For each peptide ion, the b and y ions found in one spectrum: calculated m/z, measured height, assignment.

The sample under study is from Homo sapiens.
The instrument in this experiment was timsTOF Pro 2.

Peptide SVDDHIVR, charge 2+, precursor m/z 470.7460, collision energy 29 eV
[
274.187 0.69 <y2>
387.271 0.66 <y3>
524.330 0.76 <y4>
554.221 0.34 <b5>
639.357 0.32 <y5>
667.305 0.40 <b6>
754.384 1.00 <y6>
766.373 0.42 <b7>
]

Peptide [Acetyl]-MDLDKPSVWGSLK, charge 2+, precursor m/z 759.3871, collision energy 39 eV
[
289.085 0.61 <b2>
347.229 0.52 <y3>
402.169 0.64 <b3>
404.250 0.89 <y4>
590.330 0.79 <y5>
689.398 1.00 <y6>
776.430 0.58 <y7>
829.376 0.42 <b7>
873.483 0.87 <y8>
928.444 0.27 <b8>
1001.578 0.68 <y9>
1114.524 0.17 <b9>
1116.605 0.37 <y10>
1229.689 0.52 <y11>
1344.716 0.64 <y12>
]

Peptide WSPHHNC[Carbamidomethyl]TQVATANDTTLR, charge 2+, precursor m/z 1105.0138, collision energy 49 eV
[
288.203 0.54 <y2>
490.298 0.89 <y4>
508.230 0.57 <b4>
645.289 0.27 <b5>
719.368 0.40 <y6>
759.332 0.49 <b6>
962.490 1.00 <y9>
1020.410 0.31 <b8>
1148.469 0.28 <b9>
1247.537 0.05 <b10>
]

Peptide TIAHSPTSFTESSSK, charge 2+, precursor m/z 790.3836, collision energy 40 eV
[
423.235 0.64 <b4>
510.267 1.00 <b5>
872.400 0.31 <y8>
1070.500 0.40 <y10>
1157.532 0.13 <y11>
]

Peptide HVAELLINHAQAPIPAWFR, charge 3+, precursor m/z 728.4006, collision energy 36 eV
[
437.214 0.55 <b4>
508.267 0.05 <y3>
514.288 0.51 <b9++>
549.806 0.79 <b10++>
550.298 0.32 <b5>
579.304 0.55 <y4>
613.836 0.52 <b11++>
647.346 0.60 <y11++>
649.354 0.94 <b12++>
663.382 1.00 <b6>
676.357 0.89 <y5>
704.368 0.52 <y12++>
760.910 0.58 <y13++>
776.466 0.54 <b7>
817.452 0.44 <y14++>
886.493 0.32 <y7>
890.509 0.54 <b8>
938.515 0.48 <y16++>
957.531 0.34 <y8>
974.034 0.55 <y17++>
1023.568 0.64 <y18++>
1027.568 0.36 <b9>
1085.589 0.70 <y9>
1156.626 0.36 <y10>
1226.664 0.24 <b11>
1293.685 0.30 <y11>
]

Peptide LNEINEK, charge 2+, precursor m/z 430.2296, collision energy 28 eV
[
228.134 0.26 <b2>
276.155 0.28 <y2>
357.177 0.62 <b3>
390.198 0.61 <y3>
503.282 0.39 <y4>
632.325 1.00 <y5>
713.346 0.17 <b6>
746.368 0.88 <y6>
]

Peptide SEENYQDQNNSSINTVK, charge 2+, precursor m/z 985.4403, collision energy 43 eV
[
574.356 0.74 <y5>
623.231 1.00 <b5>
976.506 0.57 <y9>
1222.461 1.00 <b10>
1347.650 0.92 <y12>
]